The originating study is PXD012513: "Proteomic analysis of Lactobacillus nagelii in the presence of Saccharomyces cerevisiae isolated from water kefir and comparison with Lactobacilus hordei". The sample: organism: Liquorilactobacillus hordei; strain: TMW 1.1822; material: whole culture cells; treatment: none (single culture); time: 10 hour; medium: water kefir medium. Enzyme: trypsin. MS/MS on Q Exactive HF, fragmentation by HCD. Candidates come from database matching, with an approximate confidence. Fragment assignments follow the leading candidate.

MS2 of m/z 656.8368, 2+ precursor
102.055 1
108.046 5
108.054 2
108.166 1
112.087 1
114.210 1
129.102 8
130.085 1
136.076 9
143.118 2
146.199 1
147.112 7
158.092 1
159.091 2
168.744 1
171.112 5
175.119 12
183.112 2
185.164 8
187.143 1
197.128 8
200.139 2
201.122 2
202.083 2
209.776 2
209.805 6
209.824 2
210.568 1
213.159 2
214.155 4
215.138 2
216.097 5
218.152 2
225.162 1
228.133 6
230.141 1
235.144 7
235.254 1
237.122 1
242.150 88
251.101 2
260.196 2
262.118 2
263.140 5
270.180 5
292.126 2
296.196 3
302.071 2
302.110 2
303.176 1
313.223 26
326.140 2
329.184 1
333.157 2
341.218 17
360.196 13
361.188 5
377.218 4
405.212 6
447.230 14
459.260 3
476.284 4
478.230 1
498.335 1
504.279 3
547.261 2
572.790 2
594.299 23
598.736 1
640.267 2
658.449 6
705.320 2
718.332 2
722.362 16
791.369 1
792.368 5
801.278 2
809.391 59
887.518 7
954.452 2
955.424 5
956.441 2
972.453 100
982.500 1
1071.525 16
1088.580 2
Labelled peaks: 175.119 y1 +R | 303.176 y2 +Q | 360.196 y3 +G | 447.230 y4 +S | 594.299 y5 +F | 722.362 y6 +Q | 809.391 y7 +S | 972.453 y8 +Y | 1071.525 y9 +V | 242.150 b3 +AGL | 341.218 b4 +V | 504.279 b5 +Y | 158.092 y1-NH3 | 791.369 y7-H2O | 792.368 y7-NH3 | 954.452 y8-H2O | 955.424 y8-NH3 | 214.155 a3 | 313.223 a4 | 476.284 a5 | 143.118 internal GL-CO | 171.112 internal GL | 185.164 internal LV-CO | 213.159 internal LV | 216.097 internal SQ | 235.144 internal VY-CO | 251.101 internal YS | 263.140 internal VY | 270.180 internal GLV | 292.126 internal FSG | 478.230 internal VYSQ | 112.087 imm(R-NH3) | 136.076 imm(Y)
Possible peptides:
  AGLVYSQFSGQR (confidence 99%)
Modified residues: none; Monoisotopic mass: 1311.6571 Da; Error: +1.4 ppm; Intensity explained: 77%; Cleavages seen: 9 of 11